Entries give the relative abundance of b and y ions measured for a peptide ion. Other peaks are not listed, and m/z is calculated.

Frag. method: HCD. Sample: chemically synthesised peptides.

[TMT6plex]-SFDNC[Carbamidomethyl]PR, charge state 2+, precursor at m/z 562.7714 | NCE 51
1) 579.298 [100] "b3"
2) 175.119 [61] "y1"
3) 546.245 [57] "y4"
4) 317.202 [45] "b1"
5) 272.172 [41] "y2"
6) 464.271 [31] "b2"
7) 693.341 [27] "b4"
8) 432.202 [9] "y3"

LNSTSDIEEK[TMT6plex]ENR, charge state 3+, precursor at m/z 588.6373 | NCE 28
1) 768.889 [100] "y11^2"
2) 674.849 [49] "y9^2"
3) 825.910 [37] "y12^2"
4) 725.373 [28] "y10^2"
5) 228.134 [24] "b2"
6) 573.819 [17] "y7^2"
7) 631.333 [14] "y8^2"
8) 517.277 [11] "y6^2"
9) 452.756 [5] "y5^2"
10) 289.162 [4] "y2"
11) 315.166 [4] "b3"
12) 388.235 [3] "y4^2"
13) 175.119 [2] "y1"

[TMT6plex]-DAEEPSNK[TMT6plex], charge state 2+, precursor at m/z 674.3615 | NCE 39
1) 545.277 [100] "b3"
2) 345.197 [81] "b1"
3) 376.276 [47] "y1"
4) 803.446 [47] "y5"
5) 416.234 [39] "b2"
6) 1003.526 [37] "y7"
7) 490.319 [25] "y2"
8) 577.351 [21] "y3"
9) 972.447 [19] "b7"
10) 858.404 [13] "b6"
11) 932.489 [13] "y6"
12) 771.372 [11] "b5"

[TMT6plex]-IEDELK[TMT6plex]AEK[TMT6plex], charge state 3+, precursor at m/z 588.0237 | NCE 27
1) 710.408 [100] "y8^2"
2) 376.276 [76] "y1"
3) 576.355 [70] "y3"
4) 523.852 [64] "y5^2"
5) 716.366 [59] "b4"
6) 343.254 [58] "b1"
7) 645.887 [53] "y7^2"
8) 693.898 [42] "b8^2"
9) 472.297 [40] "b2"
10) 593.858 [37] "b6^2"
11) 467.310 [31] "y4^2"
12) 505.318 [31] "y2"
13) 829.450 [30] "b5"
14) 629.376 [13] "b7^2"
15) 933.613 [13] "y4"

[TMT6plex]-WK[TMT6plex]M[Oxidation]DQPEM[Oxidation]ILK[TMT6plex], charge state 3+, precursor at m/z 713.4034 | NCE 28
1) 518.289 [100] "b4^2"
2) 582.318 [37] "b5^2"
3) 489.360 [25] "y2"
4) 695.365 [24] "b7^2"
5) 376.276 [20] "y1"
6) 488.291 [19] "y6^2"
7) 602.444 [14] "y3"
8) 1103.633 [12] "y7"
9) 768.883 [10] "b8^2"
10) 975.575 [9] "y6"
11) 749.479 [7] "y4"
12) 825.425 [6] "b9^2"
13) 416.250 [4] "b1"
14) 630.844 [4] "b6^2"
15) 1163.628 [4] "b5"
16) 387.257 [3] "b2^2"
17) 460.775 [3] "b3^2"
18) 881.967 [3] "b10^2"
19) 878.522 [2] "y5"
20) 1035.570 [2] "b4"
21) 861.980 [1] "y10^2"

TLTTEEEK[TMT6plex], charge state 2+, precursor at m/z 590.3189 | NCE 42
1) 376.276 [100] "y1"
2) 634.361 [77] "y3"
3) 505.318 [74] "y2"
4) 215.139 [65] "b2"
5) 763.404 [52] "y4"
6) 864.451 [30] "y5"
7) 965.499 [20] "y6"
8) 316.187 [8] "b3"

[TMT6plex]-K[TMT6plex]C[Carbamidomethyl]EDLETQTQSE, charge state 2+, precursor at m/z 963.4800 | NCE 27
1) 846.437 [100] "b10^2"
2) 889.953 [58] "b11^2"
3) 782.408 [57] "b9^2"
4) 731.884 [52] "b8^2"
5) 991.528 [20] "b4"
6) 617.331 [18] "b6^2"
7) 464.199 [14] "y4"
8) 667.855 [13] "b7^2"
9) 1233.655 [12] "b6"
10) 363.151 [10] "y3"
11) 693.305 [7] "y6"
12) 876.501 [7] "b3"
13) 587.428 [6] "b1"
14) 935.432 [6] "y8"
15) 1104.612 [6] "b5"
16) 1462.761 [6] "b8"
17) 592.257 [5] "y5"
18) 1334.703 [5] "b7"
19) 235.092 [3] "y2"
20) 1563.809 [3] "b9"
21) 148.060 [2] "y1"
22) 747.459 [1] "b2"
23) 822.348 [1] "y7"

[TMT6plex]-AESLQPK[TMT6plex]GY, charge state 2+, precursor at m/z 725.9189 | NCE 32
1) 693.413 [100] "y4"
2) 758.425 [78] "b5"
3) 606.871 [27] "b7^2"
4) 630.366 [27] "b4"
5) 430.250 [18] "b2"
6) 517.282 [17] "b3"
7) 1021.588 [17] "y7"
8) 635.382 [14] "b8^2"
9) 1150.631 [13] "y8"
10) 301.207 [12] "b1"
11) 821.472 [12] "y5"
12) 934.556 [7] "y6"
13) 596.361 [4] "y3"
14) 855.477 [2] "b6"

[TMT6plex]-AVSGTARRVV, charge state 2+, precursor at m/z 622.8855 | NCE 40
1) 301.207 [100] "b1"
2) 514.812 [96] "b8^2"
3) 373.256 [64] "y3"
4) 400.276 [52] "b2"
5) 564.346 [44] "b9^2"
6) 645.377 [41] "b5"
7) 436.761 [36] "b7^2"
8) 872.515 [30] "b7"
9) 544.329 [28] "b4"
10) 845.495 [28] "y8"
11) 716.414 [27] "b6"
12) 944.564 [22] "y9"
13) 487.308 [20] "b3"
14) 758.463 [15] "y7"
15) 1028.616 [12] "b8"
16) 529.357 [11] "y4"

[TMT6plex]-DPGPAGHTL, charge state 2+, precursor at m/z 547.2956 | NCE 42
1) 724.383 [100] "b6"
2) 345.197 [96] "b1"
3) 499.271 [56] "b3"
4) 667.361 [46] "b5"
5) 481.748 [9] "b8^2"
6) 233.150 [8] "y2"
7) 431.224 [7] "b7^2"
8) 596.324 [6] "b4"
9) 442.250 [4] "b2"
10) 749.394 [4] "y8"
11) 132.102 [3] "y1"
12) 370.208 [3] "y3"
13) 498.267 [3] "y5"
14) 427.230 [2] "y4"
15) 595.320 [2] "y6"

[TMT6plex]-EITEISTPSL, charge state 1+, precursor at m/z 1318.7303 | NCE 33
1) 702.387 [100] "b4"
2) 815.471 [76] "b5"
3) 902.503 [45] "b6"
4) 1003.551 [34] "b7"
5) 359.213 [31] "b1"
6) 472.297 [25] "b2"
7) 573.345 [22] "b3"
8) 316.187 [12] "y3"
9) 1187.636 [7] "b9"

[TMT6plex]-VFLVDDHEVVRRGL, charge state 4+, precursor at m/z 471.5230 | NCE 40
1) 476.307 [100] "b2"
2) 329.239 [64] "b1"
3) 483.286 [58] "y8^2"
4) 589.391 [36] "b3"
5) 598.313 [22] "y10^2"
6) 540.799 [18] "y9^2"
7) 647.847 [11] "y11^2"
8) 414.756 [9] "y7^2"
9) 350.235 [5] "y6^2"
10) 322.526 [4] "y8^3"
11) 345.224 [3] "y3"
12) 699.462 [3] "y6"
13) 360.868 [2] "y9^3"
14) 803.486 [2] "b5"
15) 918.513 [2] "b6"
16) 132.102 [1] "y1"
17) 399.211 [1] "y10^3"
18) 688.460 [1] "b4"
19) 828.505 [1] "y7"

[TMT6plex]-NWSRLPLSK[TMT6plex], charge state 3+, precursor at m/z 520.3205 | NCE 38
1) 387.216 [100] "b4^2"
2) 673.445 [93] "y4"
3) 463.308 [79] "y2"
4) 376.276 [44] "y1"
5) 576.392 [32] "y3"
6) 344.213 [28] "b1"
7) 530.292 [26] "b2"
8) 337.226 [25] "y4^2"
9) 786.529 [18] "y5"
10) 617.324 [16] "b3"
11) 515.335 [14] "y7^2"
12) 608.374 [14] "y8^2"
13) 443.758 [11] "b5^2"
14) 592.343 [7] "b8^2"
15) 492.285 [5] "b6^2"
16) 548.827 [5] "b7^2"
17) 393.768 [4] "y5^2"
18) 471.819 [2] "y6^2"
19) 773.426 [2] "b4"

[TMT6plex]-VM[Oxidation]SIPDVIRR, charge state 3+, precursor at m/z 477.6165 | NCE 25
1) 478.288 [100] "y8^2"
2) 272.190 [16] "y4^2"
3) 378.230 [8] "y6^2"
4) 755.452 [5] "y6"
5) 563.306 [4] "b3"
6) 888.470 [4] "b6"
7) 175.119 [3] "y1"
8) 628.865 [3] "b9^2"
9) 676.390 [3] "b4"
10) 476.274 [1] "b2"